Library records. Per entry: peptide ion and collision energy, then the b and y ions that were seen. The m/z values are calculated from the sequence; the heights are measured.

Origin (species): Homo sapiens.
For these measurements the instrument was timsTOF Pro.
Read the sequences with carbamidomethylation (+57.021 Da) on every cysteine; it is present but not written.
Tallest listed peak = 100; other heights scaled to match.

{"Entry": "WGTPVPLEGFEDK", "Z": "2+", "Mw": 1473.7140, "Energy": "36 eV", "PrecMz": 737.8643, "peaks": [[595.272,100,"y5"],[1130.573,85,"y10"],[345.156,58,"b3"],[638.330,53,"b6"],[541.277,45,"b5"],[934.452,45,"y8"],[724.315,37,"y6"],[837.399,19,"y7"]]}

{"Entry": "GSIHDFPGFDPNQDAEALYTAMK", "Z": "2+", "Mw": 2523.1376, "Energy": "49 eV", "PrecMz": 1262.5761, "peaks": [[797.423,100,"y7"],[450.238,98,"y4"],[657.299,93,"b6"],[510.231,58,"b5"],[726.385,53,"y6"],[958.442,50,"b9"]]}

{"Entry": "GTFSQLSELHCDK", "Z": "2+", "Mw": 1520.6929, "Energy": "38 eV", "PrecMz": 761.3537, "peaks": [[888.388,100,"y7"],[559.229,61,"y4"],[1001.472,57,"y8"],[422.170,38,"y3"],[672.313,30,"y5"],[801.356,24,"y6"],[1216.563,21,"y10"],[1129.531,21,"y9"],[393.177,19,"b4"],[634.320,17,"b6"],[521.235,17,"b5"],[262.140,10,"y2"],[1100.537,10,"b10"],[306.145,7,"b3"],[1363.631,7,"y11"],[850.394,6,"b8"],[721.352,5,"b7"],[963.478,4,"b9"],[1260.568,4,"b11"],[1375.595,2,"b12"]]}

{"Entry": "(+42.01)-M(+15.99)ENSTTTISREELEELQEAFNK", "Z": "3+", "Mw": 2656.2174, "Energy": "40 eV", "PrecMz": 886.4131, "peaks": [[675.333,100,"y11++"],[520.171,93,"b4"],[408.224,87,"y3"],[978.489,86,"y8"],[261.156,69,"y2"],[608.304,65,"y5"],[433.139,62,"b3"],[1019.010,62,"y17++"],[861.421,56,"y14++"],[1113.050,53,"y19++"],[736.362,51,"y6"],[817.905,49,"y13++"],[968.487,44,"y16++"],[936.398,42,"b8"],[849.446,41,"y7"],[1550.700,40,"b13"],[1069.534,39,"y18++"],[1179.531,35,"b10"],[1478.701,35,"y12"],[1107.532,24,"y9"],[961.438,20,"b16++"],[1234.593,17,"y21++"],[1679.743,14,"b14"]]}

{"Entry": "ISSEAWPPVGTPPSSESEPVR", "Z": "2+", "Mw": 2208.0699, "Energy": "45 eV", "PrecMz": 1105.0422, "peaks": [[674.314,100,"b6"],[771.367,87,"b7"],[1242.596,76,"y12"],[417.198,74,"b4"],[1125.557,59,"b11"],[1535.770,52,"y15"],[1493.727,51,"b15"],[488.235,45,"b5"],[1084.527,43,"y10"],[1438.717,43,"y14"],[1185.575,38,"y11"],[967.488,24,"b9"]]}

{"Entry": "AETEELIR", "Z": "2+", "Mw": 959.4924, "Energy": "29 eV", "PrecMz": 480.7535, "peaks": [[659.372,100,"y5"],[760.420,97,"y6"],[530.330,73,"y4"],[401.287,40,"y3"],[560.220,30,"b5"],[288.203,30,"y2"],[889.463,17,"y7"]]}

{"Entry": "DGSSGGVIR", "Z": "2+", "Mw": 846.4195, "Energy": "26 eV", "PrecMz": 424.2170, "peaks": [[444.293,100,"y4"],[260.088,98,"b3"],[288.203,68,"y2"],[501.314,66,"y5"],[588.346,61,"y6"],[675.378,51,"y7"],[732.400,32,"y8"]]}

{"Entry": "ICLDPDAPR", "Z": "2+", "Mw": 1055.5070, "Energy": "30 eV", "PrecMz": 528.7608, "peaks": [[555.289,100,"y5"],[387.206,93,"b3"],[343.209,92,"y3"],[670.315,62,"y6"],[458.236,54,"y4"],[274.122,50,"b2"],[943.430,44,"y8"],[785.350,34,"b7"],[783.400,31,"y7"]]}

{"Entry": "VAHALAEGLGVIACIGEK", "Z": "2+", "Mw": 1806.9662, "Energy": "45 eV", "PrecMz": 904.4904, "peaks": [[379.209,100,"b4"],[446.261,43,"y4"],[946.503,38,"y9"],[333.177,36,"y3"],[692.373,36,"b7"],[790.413,35,"y7"],[1059.587,35,"y10"],[563.330,33,"b6"],[1116.608,31,"y11"],[1018.568,29,"b11"],[1500.809,26,"y15"],[919.500,25,"b10"],[606.292,24,"y5"],[677.329,24,"y6"],[492.293,23,"b5"],[1245.651,21,"y12"],[1316.688,21,"y13"],[1131.652,20,"b12"],[308.172,19,"b3"],[749.394,19,"b8"],[1362.720,16,"b14"],[1429.772,15,"y14"],[889.481,15,"y8"],[862.478,10,"b9"]]}

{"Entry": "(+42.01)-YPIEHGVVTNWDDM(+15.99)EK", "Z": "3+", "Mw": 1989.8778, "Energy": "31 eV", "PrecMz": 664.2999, "peaks": [[653.245,100,"y5"],[839.324,72,"y6"],[953.367,49,"y7"],[1054.415,40,"y8"],[538.218,27,"y4"],[477.187,20,"y7++"],[937.478,11,"b8"],[276.155,11,"y2"],[423.191,11,"y3"],[420.166,9,"y6++"],[893.409,8,"y15++"],[576.788,7,"b10++"],[858.372,7,"b14++"],[527.711,7,"y8++"],[416.218,6,"b3"],[370.174,5,"b6++"],[1038.526,5,"b9"],[922.893,5,"b15++"],[727.341,4,"b12++"],[1338.648,4,"b11"],[1153.483,3,"y9"],[1152.568,3,"b10"],[669.828,2,"b11++"],[838.409,2,"b7"],[655.290,2,"y11++"],[519.766,2,"b9++"]]}

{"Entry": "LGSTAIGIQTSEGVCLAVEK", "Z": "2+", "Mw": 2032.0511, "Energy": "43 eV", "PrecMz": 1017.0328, "peaks": [[719.376,100,"y6"],[1004.508,95,"y9"],[1490.752,79,"y14"],[713.419,74,"b8"],[1192.588,72,"y11"],[841.478,68,"b9"],[875.466,57,"y8"],[375.224,49,"y3"],[600.335,47,"b7"],[543.314,43,"b6"]]}

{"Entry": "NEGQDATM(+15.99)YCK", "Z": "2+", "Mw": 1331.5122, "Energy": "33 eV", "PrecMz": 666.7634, "peaks": [[718.290,100,"y5"],[1089.434,98,"y9"],[1032.412,97,"y8"],[544.200,90,"b5"],[617.242,74,"y4"],[789.327,65,"y6"],[904.354,64,"y7"],[470.207,35,"y3"],[301.114,10,"b3"]]}